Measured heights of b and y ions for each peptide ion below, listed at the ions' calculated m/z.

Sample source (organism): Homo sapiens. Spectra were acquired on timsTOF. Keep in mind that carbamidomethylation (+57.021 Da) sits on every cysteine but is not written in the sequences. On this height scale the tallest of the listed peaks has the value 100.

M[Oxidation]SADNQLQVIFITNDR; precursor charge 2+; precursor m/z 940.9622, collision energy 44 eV
306.112 63 b3
505.237 75 y4
535.182 47 b5
618.321 62 y5
663.240 100 b6
765.389 54 y6
776.324 56 b7
878.473 33 y7
904.383 95 b8
977.541 46 y8
1003.451 52 b9
1105.600 56 y9
1116.535 39 b10
1218.684 43 y10

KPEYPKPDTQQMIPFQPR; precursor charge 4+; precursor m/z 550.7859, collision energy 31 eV
508.771 59 y8²⁺
518.261 42 b4
547.299 57 y4
592.801 11 b10²⁺
615.314 35 b5
644.352 100 y5
656.830 68 b11²⁺
722.350 33 b12²⁺
757.436 46 y6

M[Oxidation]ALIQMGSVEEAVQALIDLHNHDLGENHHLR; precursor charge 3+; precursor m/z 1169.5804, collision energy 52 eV
425.262 80 y3
445.248 74 b4
562.321 51 y4
573.307 58 b5
676.364 33 y5
704.347 45 b6
761.368 100 b7
862.428 72 y7
1066.541 21 y18²⁺
1076.511 53 b10
1227.598 58 y10
1276.591 97 b12
1341.641 59 y11
1402.197 39 y25²⁺
1467.717 81 y26²⁺
1588.289 71 y28²⁺

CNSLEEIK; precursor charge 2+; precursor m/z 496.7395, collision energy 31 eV
260.197 46 y2
275.081 48 b2
362.113 100 b3
518.282 65 y4
631.366 56 y5
718.398 83 y6
733.282 41 b6
832.441 69 y7

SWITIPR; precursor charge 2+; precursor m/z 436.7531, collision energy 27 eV
272.172 40 y2
274.119 44 b2
385.256 45 y3
486.303 51 y4
599.388 100 y5
785.467 26 y6

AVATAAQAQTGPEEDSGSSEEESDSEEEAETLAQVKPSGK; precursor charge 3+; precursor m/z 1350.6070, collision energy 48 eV
343.198 100 b4
485.272 52 b6
613.330 45 b7
615.382 28 y6
684.367 69 b8
812.426 84 b9
913.474 69 b10
970.495 56 b11
1363.094 46 y26²⁺
1569.174 8 y30²⁺
1683.727 56 y32²⁺

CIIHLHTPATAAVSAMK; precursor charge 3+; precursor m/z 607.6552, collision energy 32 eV
387.708 73 b6²⁺
436.222 50 y4
473.755 71 y10²⁺
522.276 78 b9²⁺
524.265 17 b4
524.279 24 y11²⁺
535.291 40 y5
572.800 91 b10²⁺
608.319 74 b11²⁺
637.349 39 b5
643.837 59 b12²⁺
677.365 61 y7
693.372 54 b13²⁺
774.408 10 b6
774.422 42 y15²⁺
778.413 77 y8
849.450 22 y9
875.456 48 b7
946.503 100 y10
1047.550 50 y11

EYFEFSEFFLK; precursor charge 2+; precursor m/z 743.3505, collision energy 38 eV
260.197 37 y2
407.265 31 y3
440.182 10 b3
554.334 30 y4
569.224 53 b4
683.376 13 y5
770.408 100 y6
917.477 37 y7
1046.519 19 y8
1193.588 18 y9

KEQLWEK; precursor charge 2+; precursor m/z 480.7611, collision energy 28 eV
258.145 100 b2
386.203 71 b3
462.235 40 y3
499.287 49 b4
575.319 75 y4
685.367 94 b5
703.377 73 y5
814.409 68 b6
832.420 48 y6

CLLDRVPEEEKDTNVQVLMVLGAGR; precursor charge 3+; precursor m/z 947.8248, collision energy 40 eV
360.199 30 y4
473.283 100 y5
502.233 63 b4
703.392 25 y7
742.856 95 b12²⁺
757.403 40 b6
793.380 38 b13²⁺
816.476 60 y8
850.401 53 b14²⁺
915.544 63 y9
1013.499 57 b17²⁺
1043.603 33 y10
1070.041 57 b18²⁺
1112.541 38 b9
1135.561 73 b19²⁺
1142.671 48 y11
1241.583 35 b10
1472.789 37 y14

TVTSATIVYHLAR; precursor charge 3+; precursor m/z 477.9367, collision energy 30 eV
359.240 52 y3
379.719 15 y6²⁺
436.261 62 y7²⁺
460.240 39 b5
486.785 44 y8²⁺
496.299 44 y4
522.303 52 y9²⁺
659.362 87 y5
758.431 100 y6
871.515 80 y7
972.562 35 y8
1043.600 71 y9
1130.632 35 y10

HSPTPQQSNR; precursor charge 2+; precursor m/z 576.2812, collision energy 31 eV
225.098 100 b2
423.199 79 b4
729.364 55 y6
776.369 43 b7
830.411 84 y7
927.464 75 y8
1014.496 86 y9